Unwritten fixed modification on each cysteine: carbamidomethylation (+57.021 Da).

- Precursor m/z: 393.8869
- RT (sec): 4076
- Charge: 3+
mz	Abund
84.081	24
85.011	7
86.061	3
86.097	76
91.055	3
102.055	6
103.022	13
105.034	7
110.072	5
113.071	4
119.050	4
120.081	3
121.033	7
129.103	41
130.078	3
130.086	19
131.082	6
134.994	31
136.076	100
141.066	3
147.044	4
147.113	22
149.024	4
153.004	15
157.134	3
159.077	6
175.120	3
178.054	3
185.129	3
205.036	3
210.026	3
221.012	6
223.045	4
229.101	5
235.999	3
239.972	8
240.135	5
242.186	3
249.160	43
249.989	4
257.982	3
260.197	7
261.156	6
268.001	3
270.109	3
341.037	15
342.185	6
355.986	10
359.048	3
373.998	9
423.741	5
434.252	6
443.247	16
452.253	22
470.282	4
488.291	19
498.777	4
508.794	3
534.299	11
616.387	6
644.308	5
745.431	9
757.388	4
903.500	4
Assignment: YIGTEKPMLK 0.99
Modified residues: none
Chemical formula: C54H90N12O15S
Monoisotopic mass: 1178.6369 Da
Precursor mass error: +1.6 ppm
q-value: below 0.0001
Neutral mass: 1178.639 Da
Peaks accounted for: 147.11 y(1) | 260.20 y(2) | 488.29 y(4) | 616.39 y(5) | 745.43 y(6) | 423.74 y(7)^2+ | 903.50 y(8) | 452.25 y(8)^2+ | 508.79 y(9)^2+ | 129.10 y(1)-H2O | 130.09 y(1)-NH3 | 242.19 y(2)-H2O | 470.28 y(4)-H2O | 443.25 y(8)-H2O^2+ | 249.16 a(2) | 131.08 GT-CO internal | 141.07 GT-H2O internal | 159.08 GT internal | 229.10 PM internal | 342.19 PML internal | 84.08 immonium K-NH3 | 86.10 immonium L/I | 102.06 immonium E | 136.08 immonium Y

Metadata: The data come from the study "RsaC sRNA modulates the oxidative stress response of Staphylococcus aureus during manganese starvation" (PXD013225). In terms of species, the sample is from Staphylococcus aureus. Conditions of this sample: material: cytoplasmic proteins; method: label-free nanoLC-MS/MS. The digest was prepared with trypsin.